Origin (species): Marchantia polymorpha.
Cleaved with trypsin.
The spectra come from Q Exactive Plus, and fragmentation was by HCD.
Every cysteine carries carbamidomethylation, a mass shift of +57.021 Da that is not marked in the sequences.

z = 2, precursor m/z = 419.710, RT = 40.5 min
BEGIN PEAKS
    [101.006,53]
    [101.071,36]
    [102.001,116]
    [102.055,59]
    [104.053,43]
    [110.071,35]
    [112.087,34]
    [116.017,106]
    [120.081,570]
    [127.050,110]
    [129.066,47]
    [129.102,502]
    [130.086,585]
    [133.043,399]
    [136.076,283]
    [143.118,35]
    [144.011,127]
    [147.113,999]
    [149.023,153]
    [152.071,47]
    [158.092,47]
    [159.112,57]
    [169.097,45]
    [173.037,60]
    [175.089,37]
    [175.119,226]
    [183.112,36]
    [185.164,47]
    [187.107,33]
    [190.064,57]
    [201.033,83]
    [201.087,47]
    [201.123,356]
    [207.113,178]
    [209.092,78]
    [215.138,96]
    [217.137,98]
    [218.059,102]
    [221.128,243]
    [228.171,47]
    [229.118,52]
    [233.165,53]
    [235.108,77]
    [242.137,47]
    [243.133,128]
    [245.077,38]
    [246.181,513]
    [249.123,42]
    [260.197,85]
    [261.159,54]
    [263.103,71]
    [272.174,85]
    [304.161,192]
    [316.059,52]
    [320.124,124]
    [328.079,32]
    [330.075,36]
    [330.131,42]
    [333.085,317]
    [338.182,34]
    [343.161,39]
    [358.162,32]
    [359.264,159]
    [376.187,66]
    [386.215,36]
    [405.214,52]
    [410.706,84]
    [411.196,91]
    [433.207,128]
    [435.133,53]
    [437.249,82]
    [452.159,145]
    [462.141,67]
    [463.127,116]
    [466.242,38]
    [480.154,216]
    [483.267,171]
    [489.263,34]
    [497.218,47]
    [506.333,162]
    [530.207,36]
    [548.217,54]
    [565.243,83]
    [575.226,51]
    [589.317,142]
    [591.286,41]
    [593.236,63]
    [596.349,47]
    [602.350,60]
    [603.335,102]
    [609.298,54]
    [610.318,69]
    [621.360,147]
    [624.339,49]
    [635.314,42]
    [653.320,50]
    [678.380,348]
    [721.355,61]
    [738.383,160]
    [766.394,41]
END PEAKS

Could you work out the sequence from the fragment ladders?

The precursor m/z of 419.710 at charge 2+ translates to a neutral mass of 837.405 Da.

y-ion series, C-terminus onward, starting at 19.018 (water plus a proton):
y1 147.113: +128.095 = K
y2 246.181: +99.068 = V
y3 359.264: +113.083 = L/I
y4 506.333: +147.069 = F
y5 621.360: +115.027 = D
y6 678.380: +57.020 = G
Whole peptide (MH+) minus the last y ion: 160.03 = C(+57.02)

The b-ion series, read from the N-terminus, with a start of 1.007 (one proton):
b2 218.059: +217.052 = perhaps C(+57.02) + G (order unknown)
b3 333.085: +115.026 = D
b4 480.154: +147.069 = F
b5 593.236: +113.082 = L/I
The whole peptide (MH+ - H2O) lies 227.17 above the last b ion, matching perhaps K + V (order unknown)

The peptide CGDFIVK is the match, with a theoretical mass of 837.405 Da. Note that the steps do not separate L from I.

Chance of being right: 0.99
Identified fragments: 147.113 is y_1; 130.086 is y_1-17; 120.081 is Imm-F; 246.181 is y_2; 129.102 is y_1-18; 133.043 is a_1; 678.380 is y_6; 333.085 is b_3; 480.154 is b_4; 506.333 is y_4; 359.264 is y_3; 621.360 is y_5; 452.159 is a_4; 433.207 is int(GDFI); 320.124 is int(GDF); 218.059 is b_2; 411.196 is p-17(2+); 410.706 is p-18(2+); 565.243 is a_5; 235.108 is int(DF-28); 263.103 is int(DF); 462.141 is b_4-18; 376.187 is int(DFI); 593.236 is b_5; 190.064 is a_2; 261.159 is int(FI); 233.165 is int(FI-28); 575.226 is b_5-18; 228.171 is y_2-18